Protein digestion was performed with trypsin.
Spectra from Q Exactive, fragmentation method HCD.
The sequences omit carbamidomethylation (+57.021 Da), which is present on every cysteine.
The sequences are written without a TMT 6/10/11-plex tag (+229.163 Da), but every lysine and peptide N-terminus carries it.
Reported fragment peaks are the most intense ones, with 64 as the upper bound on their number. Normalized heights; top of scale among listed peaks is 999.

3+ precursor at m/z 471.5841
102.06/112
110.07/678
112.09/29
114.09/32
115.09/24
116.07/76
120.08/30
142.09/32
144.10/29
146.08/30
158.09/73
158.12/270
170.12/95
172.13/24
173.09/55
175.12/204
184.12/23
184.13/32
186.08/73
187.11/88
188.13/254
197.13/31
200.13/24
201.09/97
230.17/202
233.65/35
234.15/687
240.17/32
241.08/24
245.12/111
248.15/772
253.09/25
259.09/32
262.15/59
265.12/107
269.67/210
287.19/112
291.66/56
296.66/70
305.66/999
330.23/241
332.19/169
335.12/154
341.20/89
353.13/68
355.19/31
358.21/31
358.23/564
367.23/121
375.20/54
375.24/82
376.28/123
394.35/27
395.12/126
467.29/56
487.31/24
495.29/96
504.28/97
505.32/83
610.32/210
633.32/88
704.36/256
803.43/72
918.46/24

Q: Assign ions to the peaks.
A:
102.06: imm. E
110.07: imm. H
112.09: imm. R-NH3
158.09: y1-NH3
173.09: int. AE-CO
175.12: y1
201.09: int. AE
230.17: tag ion
241.08: int. EE-H2O
245.12: y2-NH3
248.15: b3++
253.09: int. HD
259.09: int. EE
262.15: y2
287.19: b1
296.66: b4-H2O++
305.66: b4++
330.23: a2
355.19: b5++
358.21: y3-NH3
358.23: b2
375.24: y3
467.29: a3
495.29: b3
504.28: y4
610.32: b4
633.32: y5
704.36: y6
803.43: y7
918.46: y8

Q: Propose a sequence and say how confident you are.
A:
#1 GAHDVAEELSR (very high)

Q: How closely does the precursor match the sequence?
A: Referenced to the computed m/z of 471.5826, the error is +3.3 ppm.

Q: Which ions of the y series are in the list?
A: y1, y2, y3, y4, y5, y6, y7 and y8.